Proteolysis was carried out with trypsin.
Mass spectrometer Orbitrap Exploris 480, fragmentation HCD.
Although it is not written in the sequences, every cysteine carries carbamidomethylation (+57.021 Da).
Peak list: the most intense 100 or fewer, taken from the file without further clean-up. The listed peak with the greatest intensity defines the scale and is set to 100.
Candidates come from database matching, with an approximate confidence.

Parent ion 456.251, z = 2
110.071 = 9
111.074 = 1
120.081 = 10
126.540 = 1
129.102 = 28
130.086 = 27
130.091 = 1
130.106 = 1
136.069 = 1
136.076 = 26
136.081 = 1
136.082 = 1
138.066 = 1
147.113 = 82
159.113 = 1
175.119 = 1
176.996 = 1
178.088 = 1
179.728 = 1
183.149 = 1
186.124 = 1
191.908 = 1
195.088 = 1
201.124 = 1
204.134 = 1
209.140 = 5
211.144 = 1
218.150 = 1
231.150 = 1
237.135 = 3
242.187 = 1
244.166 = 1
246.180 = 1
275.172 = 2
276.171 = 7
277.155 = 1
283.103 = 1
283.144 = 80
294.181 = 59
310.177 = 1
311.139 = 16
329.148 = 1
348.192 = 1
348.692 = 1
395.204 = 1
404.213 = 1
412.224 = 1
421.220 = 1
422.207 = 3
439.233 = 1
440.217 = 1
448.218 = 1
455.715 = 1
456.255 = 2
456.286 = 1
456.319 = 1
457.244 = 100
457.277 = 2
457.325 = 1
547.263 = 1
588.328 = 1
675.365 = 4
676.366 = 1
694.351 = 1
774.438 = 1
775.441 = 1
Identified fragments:
- 110.071: imm H
- 111.074: imm H M+1
- 129.102: y_1-18
- 130.086: y_1-17
- 130.106: y_1-18 M+1
- 147.113: y_1
- 201.124: y_2-17
- 209.140: a_2
- 218.150: y_2
- 237.135: b_2
- 275.172: y_3
- 395.204: b_4
- 404.213: y_4
- 588.328: y_6
- 675.365: y_7
- 676.366: y_7 M+1
- 694.351: b_7
- 774.438: y_8
- 775.441: y_8 M+1
Suggested sequence: HVSAIEGAK [almost certain]
Mods: none
Molecular formula: C39H66N12O13
Calculated monoisotopic mass: 910.4872 Da
Intensity explained: 34%
Bond coverage: 8 of 8
Order taken from the database: none